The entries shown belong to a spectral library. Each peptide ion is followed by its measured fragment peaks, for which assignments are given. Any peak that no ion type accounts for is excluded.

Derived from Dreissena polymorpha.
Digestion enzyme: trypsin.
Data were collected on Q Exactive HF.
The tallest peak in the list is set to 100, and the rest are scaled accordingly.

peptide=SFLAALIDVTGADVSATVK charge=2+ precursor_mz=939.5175
'129.102','39' (y1-H2O)
'147.113','9' (y1)
'185.128','13' (int(LA))
'201.123','14' (int(VT))
'207.113','32' (a2)
'235.108','65' (b2)
'256.165','33' (int(LAA))
'330.184','20' (b3-H2O)
'345.142','8' (int(TGAD))
'347.229','13' (y3)
'348.191','61' (b3)
'401.218','34' (b4-H2O)
'418.264','12' (y4)
'419.228','34' (b4)
'462.268','14' (a5)
'472.252','61' (b5-H2O)
'487.295','10' (y5-H2O)
'490.264','61' (b5)
'505.300','39' (y5)
'575.355','9' (a6)
'585.339','13' (b6-H2O)
'603.349','30' (b6)
'604.360','38' (y6)
'719.392','16' (y7)
'847.448','56' (y9)
'948.493','66' (y10)
'1047.566','38' (y11)
'1162.596','100' (y12)
'1275.675','51' (y13)
'1388.755','39' (y14)
'1459.808','14' (y15)
Match confidence: 0.99

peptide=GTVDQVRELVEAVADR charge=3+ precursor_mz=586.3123
'131.081','24' (a2)
'141.066','7' (b2-H2O)
'143.118','48' (int(AV-CO))
'158.092','18' (y1-NH3)
'159.076','25' (b2)
'171.112','16' (int(AV))
'173.128','14' (int(TV-CO))
'175.119','100' (y1)
'183.113','4' (int(TV-H2O))
'201.123','16' (int(TV))
'229.118','5' (int(VE))
'240.133','30' (b3-H2O)
'244.092','7' (int(DQ))
'273.120','7' (y2-NH3)
'290.145','5' (y2)
'300.155','5' (int(VEA))
'344.156','15' (y3-NH3)
'361.182','36' (y3)
'460.252','27' (y4)
'531.289','71' (y5)
'579.318','23' (y10++)
'628.847','15' (y11++)
'642.318','15' (y6-H2O)
'660.330','79' (y6)
'683.873','6' (y12-H2O++)
'684.373','18' (y12-NH3++)
'692.880','51' (y12++)
'741.388','15' (y7-H2O)
'750.393','97' (y13++)
'756.396','7' (b7)
'759.404','36' (y7)
'799.928','62' (y14++)
'885.443','38' (b8)
'970.531','20' (a9)
'998.523','28' (b9)
'1001.521','6' (y9)
'1097.599','7' (b10)
Match confidence: 0.99